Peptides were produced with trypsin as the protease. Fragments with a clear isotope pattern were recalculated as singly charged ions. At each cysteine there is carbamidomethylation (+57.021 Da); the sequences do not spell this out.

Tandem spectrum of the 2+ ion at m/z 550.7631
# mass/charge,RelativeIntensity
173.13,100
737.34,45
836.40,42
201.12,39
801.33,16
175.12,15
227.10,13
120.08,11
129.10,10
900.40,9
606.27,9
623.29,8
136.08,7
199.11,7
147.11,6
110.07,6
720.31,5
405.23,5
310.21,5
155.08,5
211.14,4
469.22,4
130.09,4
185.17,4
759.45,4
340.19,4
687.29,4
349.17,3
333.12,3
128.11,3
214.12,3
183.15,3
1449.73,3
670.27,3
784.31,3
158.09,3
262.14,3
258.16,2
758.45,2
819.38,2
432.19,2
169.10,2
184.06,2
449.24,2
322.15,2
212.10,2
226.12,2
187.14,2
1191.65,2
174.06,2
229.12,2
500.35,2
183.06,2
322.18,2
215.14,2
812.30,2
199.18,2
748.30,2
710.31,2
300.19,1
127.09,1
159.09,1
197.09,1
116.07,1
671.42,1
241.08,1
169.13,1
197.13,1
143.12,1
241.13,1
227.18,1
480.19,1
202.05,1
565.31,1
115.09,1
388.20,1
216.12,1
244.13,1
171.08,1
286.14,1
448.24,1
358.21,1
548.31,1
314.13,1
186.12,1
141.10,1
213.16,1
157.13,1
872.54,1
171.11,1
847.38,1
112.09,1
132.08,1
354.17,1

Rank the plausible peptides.
SLVNW(diox)FM(ox)R - good, 90%

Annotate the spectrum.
{"a2": 173.13, "y5-CH4SO": 737.34, "y6-CH4SO": 836.40, "b2": 201.12, "y5": 801.33, "y1": 175.12, "F immonium": 120.08, "y6": 900.40, "y4-CH4SO": 623.29, "y3-CH4SO": 405.23, "y3": 469.22, "int LV-CO": 185.17, "y4": 687.29, "int NW(diox)": 333.12, "int VN": 214.12, "y4-NH3": 670.27, "y5-NH3": 784.31, "y1-NH3": 158.09, "y2-CH4SO": 258.16, "int VNW(diox)": 432.19, "y2": 322.15, "b3": 300.19, "W immonium": 159.09, "int NW(diox)F": 480.19, "int VN-CO": 186.12, "int LV": 213.16, "R-NH3 immonium": 112.09}

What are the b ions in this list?
b2 and b3.

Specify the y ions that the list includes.
y1, y2, y3, y4, y5 and y6.